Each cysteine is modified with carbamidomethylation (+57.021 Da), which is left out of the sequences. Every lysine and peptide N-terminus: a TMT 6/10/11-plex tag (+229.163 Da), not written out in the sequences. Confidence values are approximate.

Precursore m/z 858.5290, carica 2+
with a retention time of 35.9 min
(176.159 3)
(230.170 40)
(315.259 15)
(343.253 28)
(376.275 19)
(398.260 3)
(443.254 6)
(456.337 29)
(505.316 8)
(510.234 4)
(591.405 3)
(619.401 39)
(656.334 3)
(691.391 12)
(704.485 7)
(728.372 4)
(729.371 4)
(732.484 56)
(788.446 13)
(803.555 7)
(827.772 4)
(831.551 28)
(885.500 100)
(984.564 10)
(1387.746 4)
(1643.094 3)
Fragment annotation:
m/z 376.275: y1 +K
m/z 505.316: y2 +E
m/z 691.391: y3 +W
m/z 788.446: y4 +P
m/z 885.500: y5 +P
m/z 443.254: y5^2+
m/z 984.564: y6 +V
m/z 343.253: b1 +I
m/z 456.337: b2 +L
m/z 619.401: b3 +Y
m/z 732.484: b4 +L
m/z 831.551: b5 +V
m/z 315.259: a1
m/z 591.405: a3
m/z 704.485: a4
m/z 803.555: a5
m/z 510.234: internal PPWE
m/z 230.170: tag ion
Shortlist:
* ILYLVPPWEK, 0.99
Molecular formula: C80[13C]8H136N14[15N]2O18 | Explained intensity: 94% | Source protein: Prolyl 3-hydroxylase OGFOD1 (OGFOD1, F1NBM0) | Position in protein: 167-176 | Protein's organism: Gallus gallus | Observed mass: 1715.043 Da | Residues whose order the peaks leave open: none

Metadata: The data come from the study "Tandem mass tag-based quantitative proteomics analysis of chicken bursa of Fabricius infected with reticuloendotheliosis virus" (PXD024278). Sample: Gallus gallus. Sample details: strain: specific-pathogen-free chicken; material: bursa of Fabricius; fraction: 5. Digestion of the proteins employed trypsin. Acquisition details: instrument Q Exactive Plus, fragmentation HCD.